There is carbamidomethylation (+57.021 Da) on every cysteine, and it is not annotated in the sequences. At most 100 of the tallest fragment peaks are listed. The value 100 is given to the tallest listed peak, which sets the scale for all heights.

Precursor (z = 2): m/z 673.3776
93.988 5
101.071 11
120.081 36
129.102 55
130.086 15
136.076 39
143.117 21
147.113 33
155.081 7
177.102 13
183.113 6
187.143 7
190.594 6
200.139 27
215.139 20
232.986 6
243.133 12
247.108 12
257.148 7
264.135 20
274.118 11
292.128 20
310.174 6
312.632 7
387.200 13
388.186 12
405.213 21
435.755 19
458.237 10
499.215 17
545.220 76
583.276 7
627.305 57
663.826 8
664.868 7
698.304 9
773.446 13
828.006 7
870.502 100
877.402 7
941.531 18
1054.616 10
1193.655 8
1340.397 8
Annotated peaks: 147.113 y1 +K, 773.446 y9, 870.502 y10 +P, 435.755 y10 2+, 941.531 y11 +A, 1054.616 y12 +L, 292.128 b2 +QY, 405.213 b3 +L, 129.102 y1-H2O, 130.086 y1-NH3, 274.118 b2-H2O, 387.200 b3-H2O, 388.186 b3-NH3, 458.237 b4-H2O, 101.071 a1, 264.135 a2, 664.868 p-NH3 2+, 155.081 int(PG), 136.076 immonium Y
Peptide call: QYLAPGGGAAISIK
Estimated probability: 90%
Lower-ranked matches: none
PTMs: none | Chemical formula: C61H100N16O18 | Theoretical neutral mass: 1344.7402 Da | Explained intensity: 52% | Bond coverage: 5 of 13 | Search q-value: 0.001 | Protein: Glycosyl-hydrolase 97 C-terminal, oligomerisation (SAMN05444388_101742, A0A1M5H8C6) | Protein's organism: Flavobacterium johnsoniae | Precursor neutral mass: 1344.741 Da | Order taken from the database: Q1-Y2, G6-I13

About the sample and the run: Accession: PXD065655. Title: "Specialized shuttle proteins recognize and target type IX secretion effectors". The biological material was derived from Flavobacterium johnsoniae. Conditions of this sample: strain: CJ1827 (streptomycin-resistant derivative of ATCC 17061); material: cell lysate; medium: Casitone Yeast Extract (CYE); extract: anti-GFP co-immunoprecipitation after DSSO cross-linking. enzyme=trypsin. Data were collected on Q Exactive Plus. Where isotope peaks gave a fragment's charge, it was converted to its singly charged m/z.